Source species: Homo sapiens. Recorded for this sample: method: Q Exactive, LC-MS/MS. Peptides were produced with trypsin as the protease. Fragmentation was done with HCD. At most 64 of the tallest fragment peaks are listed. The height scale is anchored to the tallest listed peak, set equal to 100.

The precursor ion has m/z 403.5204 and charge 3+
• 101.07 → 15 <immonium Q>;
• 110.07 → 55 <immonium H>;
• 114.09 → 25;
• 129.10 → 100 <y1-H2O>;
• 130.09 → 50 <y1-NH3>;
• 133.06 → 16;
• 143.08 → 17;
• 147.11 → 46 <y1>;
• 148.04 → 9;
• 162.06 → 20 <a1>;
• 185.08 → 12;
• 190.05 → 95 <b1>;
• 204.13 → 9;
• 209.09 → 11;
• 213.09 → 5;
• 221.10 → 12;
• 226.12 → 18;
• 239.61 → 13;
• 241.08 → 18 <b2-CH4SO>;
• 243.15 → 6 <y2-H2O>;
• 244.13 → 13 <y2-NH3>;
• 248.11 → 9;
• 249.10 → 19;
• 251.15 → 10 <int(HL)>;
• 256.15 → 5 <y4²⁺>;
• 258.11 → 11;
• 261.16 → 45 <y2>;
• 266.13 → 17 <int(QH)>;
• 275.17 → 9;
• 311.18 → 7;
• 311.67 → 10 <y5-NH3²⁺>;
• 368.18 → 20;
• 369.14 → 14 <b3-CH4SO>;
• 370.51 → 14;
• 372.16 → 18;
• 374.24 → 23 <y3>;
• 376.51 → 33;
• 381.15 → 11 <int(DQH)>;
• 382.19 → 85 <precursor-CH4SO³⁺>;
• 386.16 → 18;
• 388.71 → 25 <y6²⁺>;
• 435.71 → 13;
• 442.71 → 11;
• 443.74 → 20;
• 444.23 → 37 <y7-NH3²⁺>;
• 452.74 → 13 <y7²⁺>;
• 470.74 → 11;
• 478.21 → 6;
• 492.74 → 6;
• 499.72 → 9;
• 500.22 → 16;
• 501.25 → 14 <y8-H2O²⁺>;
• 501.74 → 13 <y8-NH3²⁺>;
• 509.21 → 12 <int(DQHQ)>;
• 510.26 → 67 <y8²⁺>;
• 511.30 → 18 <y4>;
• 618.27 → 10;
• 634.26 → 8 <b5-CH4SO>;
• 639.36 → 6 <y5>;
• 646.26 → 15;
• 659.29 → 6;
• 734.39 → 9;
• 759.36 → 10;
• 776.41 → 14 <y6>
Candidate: (+42.01)-M(+15.99)DQHQHLNK
ID confidence: 99%
Modifications: acetylation on the N-terminus and oxidation on M1
Chemical formula: C49H77N17O17S
Error: -0.9 ppm
Stretches of unproven order: none